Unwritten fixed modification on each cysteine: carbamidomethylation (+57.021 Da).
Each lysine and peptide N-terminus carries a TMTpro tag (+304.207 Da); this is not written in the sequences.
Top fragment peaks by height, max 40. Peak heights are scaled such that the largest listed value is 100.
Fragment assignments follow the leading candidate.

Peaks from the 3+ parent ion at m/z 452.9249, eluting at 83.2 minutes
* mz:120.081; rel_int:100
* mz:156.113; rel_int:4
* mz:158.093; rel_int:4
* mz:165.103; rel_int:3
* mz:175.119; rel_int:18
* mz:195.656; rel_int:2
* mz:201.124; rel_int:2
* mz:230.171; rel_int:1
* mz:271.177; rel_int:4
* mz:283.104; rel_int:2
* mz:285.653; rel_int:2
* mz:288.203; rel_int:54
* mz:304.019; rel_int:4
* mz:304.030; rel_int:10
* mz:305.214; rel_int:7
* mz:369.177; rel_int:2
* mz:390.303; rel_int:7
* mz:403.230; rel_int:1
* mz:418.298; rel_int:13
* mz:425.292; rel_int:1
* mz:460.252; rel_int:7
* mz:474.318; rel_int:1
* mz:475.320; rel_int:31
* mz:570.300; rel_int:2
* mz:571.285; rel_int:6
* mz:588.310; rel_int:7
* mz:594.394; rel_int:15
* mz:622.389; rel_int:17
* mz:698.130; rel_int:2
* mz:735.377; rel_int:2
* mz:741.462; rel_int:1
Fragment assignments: F immonium = 120.081, y1-NH3 = 158.093, y1 = 175.119, y2-NH3 = 271.177, y5-H2O++ = 285.653, y2 = 288.203, intact tag = 305.214, a1 = 390.303, y3 = 403.230, b1 = 418.298, y4 = 460.252, b2 = 475.320, y5-H2O = 570.300, y5-NH3 = 571.285, y5 = 588.310, a3 = 594.394, b3 = 622.389, y6 = 735.377
Matches:
* IGFFQGDIR [very strong]
Modified residues: only the fixed ones
Chemical formula: C57[13C]7H98N14[15N]2O16
Monoisotopic mass: 1355.7522 Da
Matched intensity: 90%
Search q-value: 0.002
Measured neutral mass: 1355.753 Da
Order not shown by the fragments: none

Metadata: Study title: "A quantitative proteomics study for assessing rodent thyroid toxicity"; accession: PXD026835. Taxon: Rattus norvegicus. The sample: strain: Wistar (RjHan:WI), male; material: liver; fraction: 2. Peptides were produced with trypsin as the protease. How were the spectra acquired? On Q Exactive HF, using HCD.